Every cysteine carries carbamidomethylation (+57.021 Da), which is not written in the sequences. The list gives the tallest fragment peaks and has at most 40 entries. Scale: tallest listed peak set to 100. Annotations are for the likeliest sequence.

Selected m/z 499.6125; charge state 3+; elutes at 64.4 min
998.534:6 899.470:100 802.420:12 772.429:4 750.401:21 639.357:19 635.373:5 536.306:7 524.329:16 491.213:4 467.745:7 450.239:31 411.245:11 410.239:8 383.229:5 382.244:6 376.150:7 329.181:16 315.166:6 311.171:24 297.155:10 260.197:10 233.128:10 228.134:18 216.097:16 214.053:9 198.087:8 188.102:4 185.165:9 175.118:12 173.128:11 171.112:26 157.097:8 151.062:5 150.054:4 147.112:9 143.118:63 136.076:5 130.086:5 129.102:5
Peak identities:
y1 +R	175.12
y3 +VH	411.25
y4 +I	524.33
y5 +D	639.36
y6 +Y	802.42
y7 +P	899.47
y7(2+)	450.24
y8 +V	998.53
b2 +AV	171.11
a2	143.12
internal NT-28	188.10
internal NT-18	198.09
internal NT	216.10
internal IN	228.13
internal NTV-18	297.16
internal INT-18	311.17
internal NTV	315.17
internal INT	329.18
internal PYD	376.15
imm Y	136.08
ID: AVINTVPYDIVHR (near certain)
Modifications: none; Calculated monoisotopic mass: 1495.8147 Da; Share of listed intensity explained: 73%; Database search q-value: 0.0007; Order taken from the database: A1-V2, I3-T5, V11-H12

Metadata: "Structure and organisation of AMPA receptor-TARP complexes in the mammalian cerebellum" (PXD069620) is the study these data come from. Species of origin: Sus scrofa domesticus. The sample: material: cerebellar synaptosome AMPA receptor complexes; treatment: GluA4 nanobody (Nb74) pull-down. Protein digestion was performed with trypsin. Instrument used: Q Exactive Plus. Fragmentation used: HCD.